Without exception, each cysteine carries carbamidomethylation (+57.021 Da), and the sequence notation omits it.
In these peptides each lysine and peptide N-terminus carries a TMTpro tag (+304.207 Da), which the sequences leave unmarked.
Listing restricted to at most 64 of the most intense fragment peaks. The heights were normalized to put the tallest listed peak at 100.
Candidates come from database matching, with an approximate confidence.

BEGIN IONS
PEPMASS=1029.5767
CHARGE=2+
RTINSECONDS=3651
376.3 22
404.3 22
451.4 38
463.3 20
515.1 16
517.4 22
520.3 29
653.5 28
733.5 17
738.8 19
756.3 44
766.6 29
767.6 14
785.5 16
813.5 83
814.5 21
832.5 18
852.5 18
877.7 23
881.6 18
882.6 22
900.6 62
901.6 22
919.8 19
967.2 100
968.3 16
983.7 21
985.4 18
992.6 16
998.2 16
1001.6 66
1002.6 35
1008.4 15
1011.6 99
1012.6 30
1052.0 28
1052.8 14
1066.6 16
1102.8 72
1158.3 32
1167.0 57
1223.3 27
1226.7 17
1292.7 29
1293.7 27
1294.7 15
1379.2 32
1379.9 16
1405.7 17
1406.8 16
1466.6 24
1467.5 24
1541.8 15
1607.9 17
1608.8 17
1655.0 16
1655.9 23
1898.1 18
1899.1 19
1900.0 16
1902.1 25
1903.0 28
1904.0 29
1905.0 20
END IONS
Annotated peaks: y1+ = 451.4, y4+ = 766.6, b9+ = 1292.7, y3+ = 653.5, b9+ isotope = 1293.7, b1+ = 404.3, a1+ = 376.3, b2+ = 517.4, y5+ = 881.6, b5+ = 832.5, b12+ isotope = 1608.8, y8+ = 1226.7, b12+ = 1607.9, b10+ = 1405.7, b4+ = 733.5, y7+ = 1066.6, y12+ = 1655.0, b10+ isotope = 1406.8, b6+ = 992.6, y11+ = 1541.8, y4+ isotope = 767.6
Top hit: VLSEVCGQDITTK
Confidence: 99%
Formula: C76[13C]14H154N18[15N]4O29S
Calculated mass: 2057.1324 Da
Mass error: +3.1 ppm
Bonds covered: 9 of 12
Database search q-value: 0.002
Protein match: Serine/threonine-protein phosphatase 2A 65 kDa regulatory subunit A alpha isoform (PPP2R1A, P30153)
Taxon: Homo sapiens
Peptide ends: one end was not made by the enzyme

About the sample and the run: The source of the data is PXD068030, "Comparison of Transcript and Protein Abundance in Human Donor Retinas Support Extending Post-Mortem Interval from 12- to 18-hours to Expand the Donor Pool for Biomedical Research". The sample originates from Homo sapiens. Recorded for this sample: material: retina (macular punch inferior to fovea); mixed in multiplex: post-mortem interval 12 h and 18 h, 7 donors; fraction: high pH fraction 27% acetonitrile. The protein sample was treated with trypsin for digestion. The instrument was Orbitrap Eclipse, and the fragmentation method was CID. Fragments were measured at unit resolution, so match them within 0.5 m/z.